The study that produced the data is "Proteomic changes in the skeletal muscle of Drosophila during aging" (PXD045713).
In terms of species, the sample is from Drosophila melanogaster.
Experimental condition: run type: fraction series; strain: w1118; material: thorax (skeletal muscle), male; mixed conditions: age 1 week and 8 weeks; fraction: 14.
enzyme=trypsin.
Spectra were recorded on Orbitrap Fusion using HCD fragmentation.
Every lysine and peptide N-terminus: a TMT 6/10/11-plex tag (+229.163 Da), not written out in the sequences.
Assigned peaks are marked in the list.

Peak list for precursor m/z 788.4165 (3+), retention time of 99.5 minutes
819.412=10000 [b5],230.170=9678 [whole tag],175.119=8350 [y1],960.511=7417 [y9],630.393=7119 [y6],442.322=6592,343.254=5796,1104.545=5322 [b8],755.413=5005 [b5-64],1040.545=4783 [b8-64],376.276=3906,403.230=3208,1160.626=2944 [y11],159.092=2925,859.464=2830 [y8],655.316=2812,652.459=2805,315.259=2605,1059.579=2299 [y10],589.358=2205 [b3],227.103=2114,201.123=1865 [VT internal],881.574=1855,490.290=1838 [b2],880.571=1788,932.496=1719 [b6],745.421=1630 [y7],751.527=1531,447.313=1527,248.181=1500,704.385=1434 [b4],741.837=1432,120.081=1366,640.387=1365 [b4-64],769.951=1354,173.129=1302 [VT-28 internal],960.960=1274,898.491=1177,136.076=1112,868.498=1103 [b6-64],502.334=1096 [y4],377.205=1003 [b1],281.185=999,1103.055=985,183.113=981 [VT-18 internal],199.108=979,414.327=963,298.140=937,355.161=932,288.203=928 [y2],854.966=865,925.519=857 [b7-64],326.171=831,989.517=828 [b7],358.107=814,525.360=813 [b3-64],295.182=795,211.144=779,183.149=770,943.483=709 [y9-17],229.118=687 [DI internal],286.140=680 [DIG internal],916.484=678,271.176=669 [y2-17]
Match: M(ox)LVDDIGDVTVTNDGATILR
Assignment confidence: 0.99
Molecular formula: C97[13C]4H172N25[15N]O36S
Monoisotopic mass: 2362.2253 Da
Bond coverage: 17 of 19
Protein match: T-complex protein 1 subunit alpha (CCT1, P12613)
Position in protein: 47-66
Species: Drosophila melanogaster
Order not fixed by the main ion series: G15-A16, T17-I18